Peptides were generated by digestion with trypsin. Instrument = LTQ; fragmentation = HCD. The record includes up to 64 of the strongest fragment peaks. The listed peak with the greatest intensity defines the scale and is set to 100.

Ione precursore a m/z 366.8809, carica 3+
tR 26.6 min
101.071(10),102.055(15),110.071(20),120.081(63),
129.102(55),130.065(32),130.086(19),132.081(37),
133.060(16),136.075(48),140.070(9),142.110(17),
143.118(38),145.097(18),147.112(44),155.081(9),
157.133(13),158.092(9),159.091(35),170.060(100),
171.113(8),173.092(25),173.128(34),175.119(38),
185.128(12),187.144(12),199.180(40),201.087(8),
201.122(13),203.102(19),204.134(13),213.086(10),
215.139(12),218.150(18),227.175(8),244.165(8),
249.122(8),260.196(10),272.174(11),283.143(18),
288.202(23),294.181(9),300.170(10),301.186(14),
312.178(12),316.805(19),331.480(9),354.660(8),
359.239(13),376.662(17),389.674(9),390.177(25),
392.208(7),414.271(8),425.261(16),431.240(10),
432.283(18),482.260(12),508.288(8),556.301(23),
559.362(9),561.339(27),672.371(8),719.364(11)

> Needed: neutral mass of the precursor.
First m/z − 1.00728, then × 3: 1097.621 Da.

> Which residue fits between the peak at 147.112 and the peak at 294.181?
Taking the difference yields 147.069, in agreement with phenylalanine (F), residue mass 147.068.

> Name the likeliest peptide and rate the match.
{"IIAEQLHFK": "99%"}

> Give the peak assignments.
y1 at 147.112, y2 at 294.181, y3 at 431.240, b2 at 227.175, y1-H2O at 129.102, y1-NH3 at 130.086, y6-H2O 2+ at 392.208, a2 at 199.180, immonium Q at 101.071, immonium E at 102.055, immonium H at 110.071, immonium F at 120.081

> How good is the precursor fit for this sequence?
theoretical_mz=366.8817; error=-2.2 ppm.